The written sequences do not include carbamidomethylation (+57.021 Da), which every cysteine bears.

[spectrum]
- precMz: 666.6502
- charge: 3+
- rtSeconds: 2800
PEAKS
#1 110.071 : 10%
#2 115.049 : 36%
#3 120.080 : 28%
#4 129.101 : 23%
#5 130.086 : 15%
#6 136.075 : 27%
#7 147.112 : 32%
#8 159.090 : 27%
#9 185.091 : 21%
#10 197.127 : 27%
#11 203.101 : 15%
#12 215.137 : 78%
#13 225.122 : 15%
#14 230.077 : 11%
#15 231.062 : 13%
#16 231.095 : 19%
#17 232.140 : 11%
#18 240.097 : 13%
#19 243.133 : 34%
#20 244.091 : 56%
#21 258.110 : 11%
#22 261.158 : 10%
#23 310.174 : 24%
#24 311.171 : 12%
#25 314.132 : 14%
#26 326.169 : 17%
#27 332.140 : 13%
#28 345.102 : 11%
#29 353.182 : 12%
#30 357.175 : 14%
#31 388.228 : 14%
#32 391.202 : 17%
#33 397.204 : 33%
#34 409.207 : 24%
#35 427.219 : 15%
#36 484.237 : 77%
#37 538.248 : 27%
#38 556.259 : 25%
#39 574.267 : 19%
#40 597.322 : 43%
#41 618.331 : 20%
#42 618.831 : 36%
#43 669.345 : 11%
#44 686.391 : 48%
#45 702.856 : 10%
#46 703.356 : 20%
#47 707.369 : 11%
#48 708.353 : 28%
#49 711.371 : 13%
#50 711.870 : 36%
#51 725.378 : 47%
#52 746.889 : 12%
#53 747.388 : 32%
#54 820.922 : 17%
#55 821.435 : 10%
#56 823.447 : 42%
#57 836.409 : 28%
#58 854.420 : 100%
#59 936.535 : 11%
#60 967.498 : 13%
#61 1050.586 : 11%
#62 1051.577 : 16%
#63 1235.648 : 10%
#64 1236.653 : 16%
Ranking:
  ELTTEIDNN[Deamidated]IEQISSYK | tentative
  ELTTEIDN[Deamidated]NIEQISSYK | tentative
The peaks do not settle the modification site.
Protein match: Keratin, type I cytoskeletal 10 (KRT10, P13645)
Measured neutral mass: 1996.929 Da
Interpreted peaks, taking the likeliest candidate: 147.112 -> y1+, 310.174 -> y2+, 397.204 -> y3+, 484.237 -> y4+, 597.322 -> y5+, 725.378 -> y6+, 854.420 -> y7+, 967.498 -> y8+, 243.133 -> b2+, 574.267 -> b5+, 129.101 -> y1-H2O+, 130.086 -> y1-NH3+, 707.369 -> y6-H2O+, 708.353 -> y6-NH3+, 836.409 -> y7-H2O+, 225.122 -> b2-H2O+, 326.169 -> b3-H2O+, 427.219 -> b4-H2O+, 556.259 -> b5-H2O+, 669.345 -> b6-H2O+, 215.137 -> a2+, 185.091 -> TT-H2O internal, 203.101 -> TT internal, 230.077 -> DN internal, 231.095 -> TE internal, 345.102 -> DNN[Deamidated] internal, 136.075 -> imm(Y)

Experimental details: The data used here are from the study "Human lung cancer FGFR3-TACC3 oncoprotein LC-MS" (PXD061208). The analysed material came from Homo sapiens. Sample details: strain: A549; material: cell lysate immunoprecipitate; extract: anti-FLAG immunoprecipitation. The proteins had been digested by trypsin. Spectra were acquired by HCD fragmentation; the instrument was Orbitrap Exploris 480.